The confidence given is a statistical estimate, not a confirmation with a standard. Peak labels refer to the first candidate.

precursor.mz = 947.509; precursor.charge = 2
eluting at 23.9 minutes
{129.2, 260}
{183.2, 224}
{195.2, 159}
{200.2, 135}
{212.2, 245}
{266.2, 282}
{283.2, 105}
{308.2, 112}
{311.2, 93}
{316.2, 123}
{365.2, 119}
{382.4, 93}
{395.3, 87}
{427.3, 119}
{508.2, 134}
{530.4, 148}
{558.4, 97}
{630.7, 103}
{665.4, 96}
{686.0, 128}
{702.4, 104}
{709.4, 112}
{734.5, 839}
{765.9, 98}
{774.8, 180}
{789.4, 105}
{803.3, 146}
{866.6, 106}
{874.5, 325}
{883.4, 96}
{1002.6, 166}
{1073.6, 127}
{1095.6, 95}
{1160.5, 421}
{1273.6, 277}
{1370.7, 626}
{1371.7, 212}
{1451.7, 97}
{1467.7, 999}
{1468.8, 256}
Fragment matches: 558.4 -> y5, 702.4 -> y7, 803.3 -> y8, 874.5 -> y9, 1160.5 -> y12, 1273.6 -> y13, 1370.7 -> y14, 686.0 -> y14^2+, 1467.7 -> y15, 883.4 -> y18^2+, 427.3 -> b4, 734.5 -> b7, 200.2 -> a2, 1002.6 -> y10 or b10-18, 1073.6 -> y11 or b11-18, 1371.7 -> y14 isotope, 1468.8 -> y15 isotope
Candidate peptides:
* KVAQPPLSAQATGSGQPTR | confident
Modifications: none; Share of listed intensity explained: 61%; From protein: E3 ubiquitin-protein ligase ZNF598 (ZNF598, Q86UK7); Protein positions: 515-533; Organism: Homo sapiens; Observed mass: 1893.003 Da; Order not fixed by the main ion series: V2-Q4, S8-Q10, G13-S14, G15-R19

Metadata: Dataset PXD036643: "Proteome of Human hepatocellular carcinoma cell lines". The biological material was derived from Homo sapiens. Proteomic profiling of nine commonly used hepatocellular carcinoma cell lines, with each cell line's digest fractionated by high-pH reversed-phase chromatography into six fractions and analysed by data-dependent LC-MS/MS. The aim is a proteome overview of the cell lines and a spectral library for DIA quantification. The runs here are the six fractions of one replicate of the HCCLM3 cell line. Conditions of this sample: run type: fraction series; strain: HCCLM3; material: cultured cells; health: hepatocellular carcinoma; medium: DMEM with 10% fetal bovine serum; extract: whole-cell lysate tryptic peptides, high-pH reversed-phase fractionated; fraction: 4. Cleaved with trypsin. The measurements used Q Exactive HF as the mass spectrometer and HCD for fragmentation. Fragment tolerance: 0.5 m/z.